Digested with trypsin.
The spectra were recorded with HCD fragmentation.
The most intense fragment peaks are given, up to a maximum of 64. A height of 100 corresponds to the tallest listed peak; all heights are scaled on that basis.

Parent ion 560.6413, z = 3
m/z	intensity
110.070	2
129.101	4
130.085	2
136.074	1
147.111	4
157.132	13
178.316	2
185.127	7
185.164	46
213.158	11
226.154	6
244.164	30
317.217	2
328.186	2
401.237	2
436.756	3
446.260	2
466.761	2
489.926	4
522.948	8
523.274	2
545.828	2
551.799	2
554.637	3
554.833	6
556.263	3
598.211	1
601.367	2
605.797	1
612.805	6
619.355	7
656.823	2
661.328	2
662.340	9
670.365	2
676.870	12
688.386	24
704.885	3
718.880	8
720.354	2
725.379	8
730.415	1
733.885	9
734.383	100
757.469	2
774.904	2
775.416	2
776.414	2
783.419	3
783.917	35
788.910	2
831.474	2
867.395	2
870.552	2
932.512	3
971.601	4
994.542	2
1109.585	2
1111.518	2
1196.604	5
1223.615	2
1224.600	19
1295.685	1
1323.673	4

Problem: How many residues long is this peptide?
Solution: Residue count: 14.

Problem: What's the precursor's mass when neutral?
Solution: It comes to 1678.902 Da, via (m/z − 1.00728) × 3.

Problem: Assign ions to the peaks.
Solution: {"147.111": "y1", "244.164": "y2", "601.367": "y5", "757.469": "y6", "870.552": "y7", "971.601": "y8", "554.833": "y9++", "619.355": "y10++", "676.870": "y11++", "734.383": "y12++", "489.926": "y12+++", "783.917": "y13++", "522.948": "y13+++", "213.158": "b2", "328.186": "b3", "1323.673": "b11", "662.340": "b11++", "718.880": "b12++", "129.101": "y1-H2O", "130.085": "y1-NH3", "226.154": "y2-H2O", "545.828": "y9-H2O++", "725.379": "y12-H2O++", "774.904": "y13-H2O++", "775.416": "y13-NH3++", "185.164": "a2", "554.637": "precursor-H2O+++", "110.070": "H immonium"}

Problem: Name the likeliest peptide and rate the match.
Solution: LVDN(deam)EHTIRPFIPK
Confidence: confident, 99%